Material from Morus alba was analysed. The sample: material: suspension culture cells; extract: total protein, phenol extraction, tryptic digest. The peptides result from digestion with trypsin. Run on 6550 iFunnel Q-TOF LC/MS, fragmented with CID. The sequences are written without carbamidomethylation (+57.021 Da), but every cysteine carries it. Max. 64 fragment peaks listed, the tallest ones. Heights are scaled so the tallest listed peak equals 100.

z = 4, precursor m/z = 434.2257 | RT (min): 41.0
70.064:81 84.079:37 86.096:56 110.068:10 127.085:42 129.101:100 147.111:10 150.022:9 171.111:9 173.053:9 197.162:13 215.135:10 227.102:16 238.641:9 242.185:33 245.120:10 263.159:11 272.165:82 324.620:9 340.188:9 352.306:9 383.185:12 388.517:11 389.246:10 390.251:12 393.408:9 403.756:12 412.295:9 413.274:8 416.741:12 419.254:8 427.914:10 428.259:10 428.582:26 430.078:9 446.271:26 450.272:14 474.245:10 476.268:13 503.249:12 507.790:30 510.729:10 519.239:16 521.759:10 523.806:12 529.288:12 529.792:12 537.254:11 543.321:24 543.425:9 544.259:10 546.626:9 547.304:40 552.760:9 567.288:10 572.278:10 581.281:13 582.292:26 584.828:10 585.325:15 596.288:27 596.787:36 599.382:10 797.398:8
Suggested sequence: KIIGATNPAESAPGTIR with a calcium ion in place of two protons (+37.947 Da); the site is not settled, tentative, 40%
Measured neutral mass: 1732.874 Da
Fragment annotation: 70.064 = immonium P | 86.096 = immonium L/I | 242.185 = b2 | 263.159 = y5-H2O++ | 272.165 = y5++ | 389.246 = y3 | 412.295 = b4 | 428.259 = y4-H2O | 446.271 = y4 | 543.321 = y5 | 596.288 = b12++ | 596.787 = b12++ M+1